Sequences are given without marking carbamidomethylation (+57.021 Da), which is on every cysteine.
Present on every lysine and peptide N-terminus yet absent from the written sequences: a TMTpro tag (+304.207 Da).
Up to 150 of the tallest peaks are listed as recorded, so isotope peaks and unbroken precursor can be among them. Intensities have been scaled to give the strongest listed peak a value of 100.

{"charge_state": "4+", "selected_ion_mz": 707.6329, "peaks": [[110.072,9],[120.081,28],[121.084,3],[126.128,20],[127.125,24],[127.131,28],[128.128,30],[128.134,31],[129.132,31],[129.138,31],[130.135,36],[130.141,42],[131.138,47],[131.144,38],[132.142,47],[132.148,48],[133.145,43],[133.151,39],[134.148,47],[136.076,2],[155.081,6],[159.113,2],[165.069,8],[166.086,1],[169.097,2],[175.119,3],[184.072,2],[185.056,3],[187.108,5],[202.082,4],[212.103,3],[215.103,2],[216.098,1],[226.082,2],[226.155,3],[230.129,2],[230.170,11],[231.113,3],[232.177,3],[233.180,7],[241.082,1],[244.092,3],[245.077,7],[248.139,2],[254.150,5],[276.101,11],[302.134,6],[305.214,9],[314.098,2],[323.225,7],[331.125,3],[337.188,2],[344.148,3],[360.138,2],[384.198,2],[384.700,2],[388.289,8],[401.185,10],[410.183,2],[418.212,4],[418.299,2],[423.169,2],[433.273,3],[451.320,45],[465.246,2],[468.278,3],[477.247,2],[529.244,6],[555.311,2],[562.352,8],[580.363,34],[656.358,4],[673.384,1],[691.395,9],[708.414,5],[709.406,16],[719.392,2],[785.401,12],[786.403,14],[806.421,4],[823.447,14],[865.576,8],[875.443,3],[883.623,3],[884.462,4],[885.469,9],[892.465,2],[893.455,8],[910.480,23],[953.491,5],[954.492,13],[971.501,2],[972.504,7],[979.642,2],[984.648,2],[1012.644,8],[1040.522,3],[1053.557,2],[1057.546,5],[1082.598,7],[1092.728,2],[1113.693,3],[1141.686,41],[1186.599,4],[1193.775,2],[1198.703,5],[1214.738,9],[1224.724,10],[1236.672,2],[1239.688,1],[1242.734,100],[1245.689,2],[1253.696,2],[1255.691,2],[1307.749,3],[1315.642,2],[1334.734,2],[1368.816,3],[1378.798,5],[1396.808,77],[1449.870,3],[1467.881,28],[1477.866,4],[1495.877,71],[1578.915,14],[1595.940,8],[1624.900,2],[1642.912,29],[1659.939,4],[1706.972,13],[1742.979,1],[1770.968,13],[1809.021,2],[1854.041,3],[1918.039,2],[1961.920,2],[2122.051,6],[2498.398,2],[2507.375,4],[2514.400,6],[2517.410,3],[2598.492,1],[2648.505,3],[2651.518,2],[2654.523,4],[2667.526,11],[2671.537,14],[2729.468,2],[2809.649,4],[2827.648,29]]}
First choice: QKFETPGVM(ox)QFSNEEK - secure
Modifications: oxidation on M9
Elemental formula: C107[13C]21H202N24[15N]6O38S
Calculated monoisotopic mass: 2826.5044 Da
Explained intensity: 78%
Cleavages seen: 14 of 15
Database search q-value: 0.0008
Protein match: 2-oxoglutarate dehydrogenase complex component E1 (OGDH, A0A9F2NUW0)
Protein's organism: Python bivittatus
Observed mass: 2826.502 Da
Fragment matches: imm F 120.081 | imm F isotope 121.084 | reporter 126.128 | reporter 127.125 | reporter 127.131 | reporter 128.128 | reporter 128.134 | reporter 129.132 | reporter 129.138 | reporter 130.135 | reporter 130.141 | reporter 131.138 | reporter 131.144 | reporter 132.142 | reporter 132.148 | reporter 133.145 | reporter 133.151 | reporter 134.148 | int. PG 155.081 | int. SN-H2O 184.072 | int. SN 202.082 | int. NE-CO 216.098 | int. NE-H2O 226.082 | int. NE 244.092 | int. PGV 254.150 | int. M(ox)Q 276.101 | tag ion 305.214 | int. SNE 331.125 | int. PGVM(ox) 401.185 | int. M(ox)QF 423.169 | b1+ 433.273 | y1+ 451.320 | int. PGVM(ox)Q 529.244 | y2-H2O+ 562.352 | y2+ 580.363 | y3-H2O+ 691.395 | y3+ 709.406 | y4-NH3+ 806.421 | y4+ 823.447 | b2+ 865.576 | y5-H2O+ 892.465 | y5-NH3+ 893.455 | y5+ 910.480 | a3+ 984.648 | b3+ 1012.644 | y6-NH3+ 1040.522 | y6+ 1057.546 | a4+ 1113.693 | b4+ 1141.686 | a5+ 1214.738 | b5-H2O+ 1224.724 | b5+ 1242.734 | a7+ 1368.816 | b7-H2O+ 1378.798 | b7+ 1396.808 | a8+ 1467.881 | b8-H2O+ 1477.866 | b8+ 1495.877 | b9-CH4SO+ 1578.915 | b9-H2O+ 1624.900 | b9+ 1642.912 | b10-CH4SO+ 1706.972 | a10+ 1742.979 | b10+ 1770.968 | b11-CH4SO+ 1854.041 | b11+ 1918.039

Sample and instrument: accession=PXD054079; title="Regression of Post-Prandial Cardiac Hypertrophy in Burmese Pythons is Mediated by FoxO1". The origin of the sample is Python bivittatus. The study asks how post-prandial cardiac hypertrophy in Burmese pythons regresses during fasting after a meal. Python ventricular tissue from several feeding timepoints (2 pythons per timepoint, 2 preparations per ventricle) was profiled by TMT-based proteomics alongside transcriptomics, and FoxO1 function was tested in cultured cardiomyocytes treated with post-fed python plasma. Enzymatic digestion was performed using trypsin. Which instrument? Q Exactive HF-X. Fragment m/z values are singly charged equivalents where a charge could be assigned, and as recorded otherwise.